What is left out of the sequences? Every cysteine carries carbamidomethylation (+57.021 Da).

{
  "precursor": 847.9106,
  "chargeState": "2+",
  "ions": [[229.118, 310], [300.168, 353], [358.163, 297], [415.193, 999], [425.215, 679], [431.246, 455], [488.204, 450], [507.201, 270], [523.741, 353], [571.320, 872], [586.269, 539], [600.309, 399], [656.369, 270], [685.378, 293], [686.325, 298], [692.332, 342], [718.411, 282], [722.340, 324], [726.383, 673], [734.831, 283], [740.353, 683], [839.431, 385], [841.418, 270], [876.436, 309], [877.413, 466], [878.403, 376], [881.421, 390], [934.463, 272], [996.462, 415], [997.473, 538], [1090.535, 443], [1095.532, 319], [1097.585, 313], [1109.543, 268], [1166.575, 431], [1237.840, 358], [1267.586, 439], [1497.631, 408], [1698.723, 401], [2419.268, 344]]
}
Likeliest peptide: DLEEVLN[Deamidated]SELSGNFK, strong
Mods: deamidation on N7
Formula: C73H115N17O29
Error: +1.2 ppm
Intensity explained: 11%
Backbone bonds with an ion: 4 of 14
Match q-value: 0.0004
Source protein: Annexin A13 (Anxa13, Q99JG3)
Position in protein: 64-78
Organism: Mus musculus
Neutral mass: 1693.807 Da
What each peak is:
- b2, 229.118
- b3, 358.163
- b5, 586.269
- y9, 996.462
- y10, 1109.543

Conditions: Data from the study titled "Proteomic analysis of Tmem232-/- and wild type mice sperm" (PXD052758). The analysed material came from Mus musculus. Experimental condition: material: sperm from caudal epididymis; time: 8 weeks old; multiplexed genotypes: Tmem232 knockout and wild type. The peptides result from digestion with trypsin. The experiment used timsTOF Pro as its mass spectrometer. Note that fragments of known charge are reported as if singly charged.